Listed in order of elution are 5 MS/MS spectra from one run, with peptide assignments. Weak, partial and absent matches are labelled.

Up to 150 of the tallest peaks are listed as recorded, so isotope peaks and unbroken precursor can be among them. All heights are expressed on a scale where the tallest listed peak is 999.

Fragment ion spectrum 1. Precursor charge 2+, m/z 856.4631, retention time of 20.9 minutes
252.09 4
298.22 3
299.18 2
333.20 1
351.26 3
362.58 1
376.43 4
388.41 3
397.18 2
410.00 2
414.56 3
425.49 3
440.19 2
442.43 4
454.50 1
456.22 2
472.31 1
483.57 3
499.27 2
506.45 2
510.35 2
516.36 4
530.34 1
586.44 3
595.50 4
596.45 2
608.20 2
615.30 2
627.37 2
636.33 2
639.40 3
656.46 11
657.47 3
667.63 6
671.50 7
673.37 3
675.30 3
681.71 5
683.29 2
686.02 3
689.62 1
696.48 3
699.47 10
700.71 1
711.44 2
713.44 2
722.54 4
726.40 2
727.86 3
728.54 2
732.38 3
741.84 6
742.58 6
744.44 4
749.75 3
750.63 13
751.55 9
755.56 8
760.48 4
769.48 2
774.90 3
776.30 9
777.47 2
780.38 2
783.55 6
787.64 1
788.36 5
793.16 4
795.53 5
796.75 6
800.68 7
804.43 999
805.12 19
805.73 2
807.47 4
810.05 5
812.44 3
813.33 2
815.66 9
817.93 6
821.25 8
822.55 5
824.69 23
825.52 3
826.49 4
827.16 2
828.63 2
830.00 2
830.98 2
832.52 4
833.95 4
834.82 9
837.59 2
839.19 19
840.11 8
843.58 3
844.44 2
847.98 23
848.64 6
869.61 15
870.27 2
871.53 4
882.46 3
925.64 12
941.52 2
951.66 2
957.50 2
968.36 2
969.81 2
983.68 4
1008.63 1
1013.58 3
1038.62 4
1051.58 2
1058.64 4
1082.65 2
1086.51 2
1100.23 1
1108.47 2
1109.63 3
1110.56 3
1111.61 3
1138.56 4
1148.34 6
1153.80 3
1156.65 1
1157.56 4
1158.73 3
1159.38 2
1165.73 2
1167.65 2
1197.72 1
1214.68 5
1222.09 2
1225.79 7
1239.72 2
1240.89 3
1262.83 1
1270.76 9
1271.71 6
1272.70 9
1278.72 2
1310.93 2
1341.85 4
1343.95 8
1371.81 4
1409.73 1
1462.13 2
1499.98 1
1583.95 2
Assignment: IVGTAGGGMVAVTVTGH(+57.02)K
Certainty: very low, 25%
Other contenders: (+57.02)-IVGTAGGGMVAVTVTGHK, very low, 5%; another sequence or form, moderate, 70%
These differ only in where the modification sits.
Measured neutral mass: 1710.912 Da
Explained peaks, taking the likeliest candidate: none made

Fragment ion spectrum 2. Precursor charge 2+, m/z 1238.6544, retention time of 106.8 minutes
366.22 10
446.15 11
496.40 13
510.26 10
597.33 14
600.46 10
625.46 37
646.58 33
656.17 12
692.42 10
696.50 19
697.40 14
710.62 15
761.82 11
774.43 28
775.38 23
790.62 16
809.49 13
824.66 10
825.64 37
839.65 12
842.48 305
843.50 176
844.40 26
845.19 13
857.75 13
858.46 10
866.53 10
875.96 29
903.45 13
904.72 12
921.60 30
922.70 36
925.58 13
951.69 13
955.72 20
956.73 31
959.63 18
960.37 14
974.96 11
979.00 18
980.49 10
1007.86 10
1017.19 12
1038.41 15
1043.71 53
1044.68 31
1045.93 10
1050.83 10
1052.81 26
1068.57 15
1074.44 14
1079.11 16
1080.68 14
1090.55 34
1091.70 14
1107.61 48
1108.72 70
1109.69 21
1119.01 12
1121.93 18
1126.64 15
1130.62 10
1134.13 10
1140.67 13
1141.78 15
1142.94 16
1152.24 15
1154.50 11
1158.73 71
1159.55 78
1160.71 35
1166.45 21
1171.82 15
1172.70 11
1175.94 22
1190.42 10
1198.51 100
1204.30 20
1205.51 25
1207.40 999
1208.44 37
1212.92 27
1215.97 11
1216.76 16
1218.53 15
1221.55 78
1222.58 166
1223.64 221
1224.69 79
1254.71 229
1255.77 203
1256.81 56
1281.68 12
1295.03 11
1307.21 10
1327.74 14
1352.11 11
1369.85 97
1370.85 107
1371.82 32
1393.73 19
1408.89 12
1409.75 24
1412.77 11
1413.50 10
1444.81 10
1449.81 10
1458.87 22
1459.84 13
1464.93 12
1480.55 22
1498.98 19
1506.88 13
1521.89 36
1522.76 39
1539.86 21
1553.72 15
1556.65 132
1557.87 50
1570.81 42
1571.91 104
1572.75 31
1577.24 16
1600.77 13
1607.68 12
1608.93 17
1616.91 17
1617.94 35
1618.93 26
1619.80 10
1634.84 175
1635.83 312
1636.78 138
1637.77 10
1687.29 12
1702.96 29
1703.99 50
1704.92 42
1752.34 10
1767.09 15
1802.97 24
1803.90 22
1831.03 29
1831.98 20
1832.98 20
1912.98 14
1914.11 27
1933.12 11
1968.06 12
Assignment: KIGM(+15.99)TQVFGEN(+0.98)GELIPVTVVEAK
Certainty: high, 85%
Other contenders: another sequence or form, very low, 15%
Modified residues: oxidation on M4 and deamidation on N11
Source protein: Large ribosomal subunit protein uL3 (rplC, A6QJ92)
Measured neutral mass: 2475.294 Da
Explained peaks: 842.48 y8, 1254.71 y12, 1255.77 y12 isotope, 843.50 y8 isotope, 1634.84 b15, 1222.58 b11, 1369.85 y13, 1107.61 b10, 1522.76 b14 isotope, 1521.89 b14, 1617.94 b15-NH3, 1090.55 b10-NH3, 921.60 b8, 1702.96 y16, 1831.03 b17, 774.43 b7, 1914.11 b18-H2O, 1618.93 b15-NH3 isotope, 1205.51 b11-NH3, 1802.97 a17, 1831.98 b17 isotope, 1091.70 b10-NH3 isotope

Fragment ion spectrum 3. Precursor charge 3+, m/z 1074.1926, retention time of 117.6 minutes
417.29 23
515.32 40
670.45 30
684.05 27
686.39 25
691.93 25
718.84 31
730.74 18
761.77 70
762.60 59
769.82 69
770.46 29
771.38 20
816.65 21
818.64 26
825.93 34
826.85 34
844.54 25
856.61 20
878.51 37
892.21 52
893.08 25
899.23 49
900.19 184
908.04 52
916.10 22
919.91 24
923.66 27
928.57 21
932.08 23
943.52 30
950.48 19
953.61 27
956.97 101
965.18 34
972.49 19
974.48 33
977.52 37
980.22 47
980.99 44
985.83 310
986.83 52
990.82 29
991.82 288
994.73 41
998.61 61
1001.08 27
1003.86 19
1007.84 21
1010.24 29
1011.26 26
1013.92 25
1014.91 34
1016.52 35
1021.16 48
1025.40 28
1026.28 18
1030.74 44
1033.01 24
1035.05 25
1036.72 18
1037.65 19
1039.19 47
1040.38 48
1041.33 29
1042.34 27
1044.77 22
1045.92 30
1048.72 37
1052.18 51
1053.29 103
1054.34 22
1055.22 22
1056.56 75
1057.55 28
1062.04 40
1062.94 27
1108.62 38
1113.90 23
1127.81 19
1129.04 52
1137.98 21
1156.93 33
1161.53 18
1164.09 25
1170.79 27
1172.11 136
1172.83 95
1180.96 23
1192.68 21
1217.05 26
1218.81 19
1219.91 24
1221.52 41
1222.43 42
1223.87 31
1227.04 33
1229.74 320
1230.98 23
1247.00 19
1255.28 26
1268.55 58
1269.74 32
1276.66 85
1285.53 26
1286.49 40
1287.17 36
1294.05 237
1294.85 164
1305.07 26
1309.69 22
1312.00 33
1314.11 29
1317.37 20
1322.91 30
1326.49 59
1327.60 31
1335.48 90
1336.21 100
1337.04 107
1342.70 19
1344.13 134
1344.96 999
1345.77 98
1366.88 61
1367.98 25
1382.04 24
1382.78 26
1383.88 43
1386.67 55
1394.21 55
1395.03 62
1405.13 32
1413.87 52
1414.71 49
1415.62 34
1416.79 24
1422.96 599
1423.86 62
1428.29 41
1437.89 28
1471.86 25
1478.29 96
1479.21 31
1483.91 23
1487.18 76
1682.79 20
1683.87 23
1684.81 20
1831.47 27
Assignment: TFQGVTEDSTNEIFLRP(+15.99)ETAQGIFVNYK
Certainty: very low, 30%
Other contenders: another sequence or form, moderate, 70%
Measured neutral mass: 3219.556 Da
Explained peaks: 1344.96 y23++, 1422.96 y25++, 1229.74 y21++, 991.82 y26+++, 1294.05 y22++, 900.19 y15++, 1172.11 y20++, 956.97 y16++, 878.51 b8, 670.45 y5, 1382.78 y12, 1683.87 b15 isotope, 1309.69 b12, 1682.79 b15

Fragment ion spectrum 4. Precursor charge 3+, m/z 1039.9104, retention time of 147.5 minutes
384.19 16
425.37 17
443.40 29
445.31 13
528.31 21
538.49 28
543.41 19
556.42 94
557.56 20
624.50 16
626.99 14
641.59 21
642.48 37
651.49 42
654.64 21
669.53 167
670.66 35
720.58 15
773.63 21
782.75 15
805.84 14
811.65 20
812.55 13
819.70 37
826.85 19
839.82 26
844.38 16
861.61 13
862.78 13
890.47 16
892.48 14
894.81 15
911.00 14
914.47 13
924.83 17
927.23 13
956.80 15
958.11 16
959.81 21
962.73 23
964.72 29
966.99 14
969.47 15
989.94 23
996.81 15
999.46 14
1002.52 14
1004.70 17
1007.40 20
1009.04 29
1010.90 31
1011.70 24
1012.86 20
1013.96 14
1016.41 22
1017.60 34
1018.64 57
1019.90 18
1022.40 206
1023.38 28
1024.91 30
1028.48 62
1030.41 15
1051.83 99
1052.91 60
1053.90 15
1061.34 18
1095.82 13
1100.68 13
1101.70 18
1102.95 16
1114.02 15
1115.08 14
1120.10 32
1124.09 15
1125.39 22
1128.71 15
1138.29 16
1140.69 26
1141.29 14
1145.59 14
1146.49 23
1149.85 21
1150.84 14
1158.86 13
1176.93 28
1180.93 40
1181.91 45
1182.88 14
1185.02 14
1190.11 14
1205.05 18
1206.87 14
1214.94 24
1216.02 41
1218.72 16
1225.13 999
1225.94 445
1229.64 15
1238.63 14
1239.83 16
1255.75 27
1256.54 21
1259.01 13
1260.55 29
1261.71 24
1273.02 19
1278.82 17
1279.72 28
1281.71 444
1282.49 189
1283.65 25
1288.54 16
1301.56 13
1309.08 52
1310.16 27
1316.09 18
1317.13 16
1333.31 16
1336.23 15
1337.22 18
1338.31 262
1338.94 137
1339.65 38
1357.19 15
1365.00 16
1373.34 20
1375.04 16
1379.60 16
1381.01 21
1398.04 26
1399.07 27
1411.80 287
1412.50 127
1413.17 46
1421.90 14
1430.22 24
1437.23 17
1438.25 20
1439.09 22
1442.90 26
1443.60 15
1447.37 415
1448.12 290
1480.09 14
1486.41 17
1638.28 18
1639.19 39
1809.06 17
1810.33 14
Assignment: SHAFLLPLMQ(+0.98)LIDSEIKEPQAIVVAPTR
Certainty: moderate, 80%
Other contenders: SHAFLLPLMQLIDSEIKEPQ(+0.98)AIVVAPTR, very low, 10%
These differ only in where the modification sits.
Source protein: DEAD-box ATP-dependent RNA helicase CshB (cshB, A0A0H3KGR0)
Measured neutral mass: 3116.709 Da
Explained peaks, taking the likeliest candidate: 1225.13 y22++, 1281.71 y23++, 1447.37 y26++, 1411.80 y25++, 669.53 b6, 1051.83 y10, 556.42 b5, 1052.91 y10 isotope, 1309.08 y12, 651.49 b6-H2O, 1180.93 y11, 819.70 y15++, 642.48 y6, 670.66 b6 isotope, 443.40 b4, 538.49 b5-H2O, 1176.93 y21++, 1310.16 y12 isotope, 641.59 a6, 557.56 b5 isotope

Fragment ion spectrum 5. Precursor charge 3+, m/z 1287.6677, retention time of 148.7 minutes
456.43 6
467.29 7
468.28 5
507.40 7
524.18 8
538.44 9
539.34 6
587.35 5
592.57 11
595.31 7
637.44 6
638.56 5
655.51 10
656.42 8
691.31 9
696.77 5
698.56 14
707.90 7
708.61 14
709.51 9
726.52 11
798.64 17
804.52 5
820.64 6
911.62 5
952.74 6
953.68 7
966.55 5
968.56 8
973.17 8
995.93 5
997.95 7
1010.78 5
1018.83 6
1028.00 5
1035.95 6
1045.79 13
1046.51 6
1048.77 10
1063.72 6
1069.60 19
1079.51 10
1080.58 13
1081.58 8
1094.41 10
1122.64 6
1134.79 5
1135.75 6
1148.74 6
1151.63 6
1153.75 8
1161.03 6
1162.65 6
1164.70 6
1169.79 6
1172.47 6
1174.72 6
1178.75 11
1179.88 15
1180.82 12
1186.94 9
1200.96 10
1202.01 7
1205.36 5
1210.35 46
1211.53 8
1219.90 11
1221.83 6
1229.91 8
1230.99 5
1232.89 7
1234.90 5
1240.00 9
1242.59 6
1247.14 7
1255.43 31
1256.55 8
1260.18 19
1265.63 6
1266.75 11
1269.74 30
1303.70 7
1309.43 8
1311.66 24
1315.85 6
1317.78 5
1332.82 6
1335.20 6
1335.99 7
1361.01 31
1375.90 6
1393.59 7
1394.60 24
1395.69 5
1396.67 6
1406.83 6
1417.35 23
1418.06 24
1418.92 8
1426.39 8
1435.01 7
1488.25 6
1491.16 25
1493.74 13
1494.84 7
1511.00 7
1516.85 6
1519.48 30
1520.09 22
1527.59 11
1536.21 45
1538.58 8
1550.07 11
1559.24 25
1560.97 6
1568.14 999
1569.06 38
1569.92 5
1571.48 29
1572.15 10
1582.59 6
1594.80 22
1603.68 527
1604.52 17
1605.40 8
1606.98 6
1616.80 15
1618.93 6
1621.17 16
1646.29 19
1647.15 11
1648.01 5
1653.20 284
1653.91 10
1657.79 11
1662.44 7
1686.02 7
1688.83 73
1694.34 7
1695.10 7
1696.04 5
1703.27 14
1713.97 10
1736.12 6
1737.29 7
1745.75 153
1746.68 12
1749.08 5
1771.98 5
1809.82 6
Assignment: GITVNAVAPGFIVSDMTDALSDELKEQ(+0.98)M(+15.99)LTQIPLAR
Certainty: very low, 35%
Other contenders: GITVNAVAPGFIVSDMTDALSDELKEQM(+15.99)LTQ(+0.98)IPLAR, very low, 35%; GITVNAVAPGFIVSDMTDALSDELKEQM(+15.99)LTQIPLAR with an M+1 precursor, very low, 10%; GITVNAVAPGFIVSDM(+15.99)TDALSDELKEQMLTQIPLAR with an M+1 precursor, very low, 5%
Source protein: 3-oxoacyl-[acyl-carrier-protein] reductase FabG (fabG, P0A0H9)
Measured neutral mass: 3859.981 Da
Explained peaks, taking the likeliest candidate: 1568.14 y28++, 1603.68 y29++, 1653.20 y30++, 1745.75 y32++, 1688.83 y31++, 1361.01 y24++, 1559.24 y28-H2O++, 1491.16 y26++, 1311.66 y23++, 1418.06 y25++, 1520.09 y27++, 1594.80 y29-H2O++

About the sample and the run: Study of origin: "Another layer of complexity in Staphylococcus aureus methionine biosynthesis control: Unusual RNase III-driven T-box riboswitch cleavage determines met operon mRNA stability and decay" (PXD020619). The specimen is from Staphylococcus aureus subsp. aureus str. Newman. Recorded for this sample: strain: Newman; material: cells; medium: chemically defined medium without methionine; treatment: methionine addition after methionine deprivation; dose: 10 mM methionine; time: 60 min after methionine addition; method: Orbitrap Elite, label-free. Cleavage enzyme: trypsin. Spectra were acquired by CID fragmentation. Fragment tolerance: 0.5 m/z.